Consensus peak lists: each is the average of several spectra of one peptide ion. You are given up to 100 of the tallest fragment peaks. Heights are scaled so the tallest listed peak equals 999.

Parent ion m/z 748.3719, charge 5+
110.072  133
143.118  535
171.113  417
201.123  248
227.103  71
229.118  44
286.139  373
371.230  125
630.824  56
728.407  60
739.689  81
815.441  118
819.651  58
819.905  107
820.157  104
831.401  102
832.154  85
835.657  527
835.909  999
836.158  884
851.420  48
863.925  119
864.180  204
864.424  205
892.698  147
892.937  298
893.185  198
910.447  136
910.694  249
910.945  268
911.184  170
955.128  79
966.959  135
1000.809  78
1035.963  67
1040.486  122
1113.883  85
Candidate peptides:
1. VADIPELHAVSEFIHFAC[Carbamidomethyl]TSEDINNLSHALM[Oxidation]LK (fairly confident)
Modified residues: carbamidomethylation on C18 and oxidation on M31; Backbone bonds with an ion: 11 of 32; Residues the ladder does not order: V1-A2, P5-L7, A9-I14, A17-C18, T19-L26, H28-K33
Peak identities:
110.072	H immonium
143.118	a(2)
171.113	b(2)
286.139	b(3)
728.407	y(6)
739.689	y(19)+++
815.441	y(7)
851.420	y(15)++
955.128	y(25)+++
966.959	y(17)++
1000.809	y(26)+++
1040.486	y(18)++
1113.883	y(29)+++

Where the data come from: Sampled organism(s): Escherichia coli. Fragmentation | HCD.